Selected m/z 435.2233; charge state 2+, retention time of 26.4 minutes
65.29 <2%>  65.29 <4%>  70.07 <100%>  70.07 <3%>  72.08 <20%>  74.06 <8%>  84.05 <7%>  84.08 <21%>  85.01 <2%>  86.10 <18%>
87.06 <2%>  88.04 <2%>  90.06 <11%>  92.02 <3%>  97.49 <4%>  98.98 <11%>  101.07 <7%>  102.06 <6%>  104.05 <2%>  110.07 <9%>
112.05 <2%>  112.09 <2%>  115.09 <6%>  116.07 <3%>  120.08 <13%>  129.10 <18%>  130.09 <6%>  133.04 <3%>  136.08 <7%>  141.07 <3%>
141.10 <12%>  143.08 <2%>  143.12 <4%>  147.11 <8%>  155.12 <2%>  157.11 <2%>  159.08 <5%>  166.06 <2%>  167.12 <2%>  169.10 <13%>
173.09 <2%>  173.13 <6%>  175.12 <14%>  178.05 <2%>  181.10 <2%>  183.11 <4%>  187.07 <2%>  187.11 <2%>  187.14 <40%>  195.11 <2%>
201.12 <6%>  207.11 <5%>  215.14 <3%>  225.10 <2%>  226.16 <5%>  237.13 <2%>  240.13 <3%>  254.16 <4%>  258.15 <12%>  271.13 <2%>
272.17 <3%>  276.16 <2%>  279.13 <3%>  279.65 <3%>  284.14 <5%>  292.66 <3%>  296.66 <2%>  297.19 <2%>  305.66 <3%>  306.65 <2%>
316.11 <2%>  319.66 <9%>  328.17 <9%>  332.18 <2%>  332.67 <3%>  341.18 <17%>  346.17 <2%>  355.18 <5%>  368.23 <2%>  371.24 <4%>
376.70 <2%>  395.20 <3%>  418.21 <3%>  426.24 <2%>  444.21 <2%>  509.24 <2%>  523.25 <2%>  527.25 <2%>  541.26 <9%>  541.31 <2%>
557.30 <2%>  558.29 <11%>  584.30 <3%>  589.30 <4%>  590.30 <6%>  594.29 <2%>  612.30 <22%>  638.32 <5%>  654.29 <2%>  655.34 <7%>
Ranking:
1. SAVDAPAPAA (65%)
Fragment matches: 70.07 Imm-P, 72.08 Imm-V, 88.04 Imm-D, 90.06 y1+, 141.07 b2-H2O+, 143.08 y2-H2O+, 159.08 b2+, 240.13 b3-H2O+, 258.15 b3+, 426.24 y5+, 444.21 b5+, 523.25 b6-H2O+, 541.26 b6+, 584.30 a7+, 594.29 b7-H2O+, 612.30 b7+

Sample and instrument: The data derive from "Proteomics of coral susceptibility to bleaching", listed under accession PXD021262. Sample details: organism: Montipora capitata; material: coral tissue and skeletal matrix. Protease: trypsin. The fragmentation method was HCD, and the measurements were made on Q Exactive.